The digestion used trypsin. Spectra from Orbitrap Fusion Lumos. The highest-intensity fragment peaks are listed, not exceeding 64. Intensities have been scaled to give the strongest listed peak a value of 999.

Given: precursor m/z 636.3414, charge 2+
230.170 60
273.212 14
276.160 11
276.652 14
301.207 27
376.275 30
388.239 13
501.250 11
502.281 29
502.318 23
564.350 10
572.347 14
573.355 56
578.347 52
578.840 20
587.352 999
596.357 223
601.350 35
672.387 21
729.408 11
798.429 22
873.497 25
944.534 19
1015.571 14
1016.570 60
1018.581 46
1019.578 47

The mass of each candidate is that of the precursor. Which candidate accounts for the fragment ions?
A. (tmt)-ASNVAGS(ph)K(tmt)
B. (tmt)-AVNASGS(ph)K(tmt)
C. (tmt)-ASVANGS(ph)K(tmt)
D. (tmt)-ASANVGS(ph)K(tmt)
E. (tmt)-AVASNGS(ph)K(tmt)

A = (tmt)-ASNVAGS(ph)K(tmt). Count the b and y ions that match: 7 for A, 4 for B, 5 for C, 5 for D and 4 for E.

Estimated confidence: 0.99
Marked peaks: 587.352 [precursor-98^2]; 230.170 [intact tag]; 573.355 [y(4)-98]; 601.350 [b(4)]; 376.275 [y(1)]; 502.281 [b(3)]; 301.207 [b(1)]; 873.497 [y(7)-98]; 502.318 [y(3)-98]; 798.429 [b(7)-98]; 672.387 [b(5)]; 273.212 [a(1)]; 388.239 [b(2)]; 729.408 [b(6)]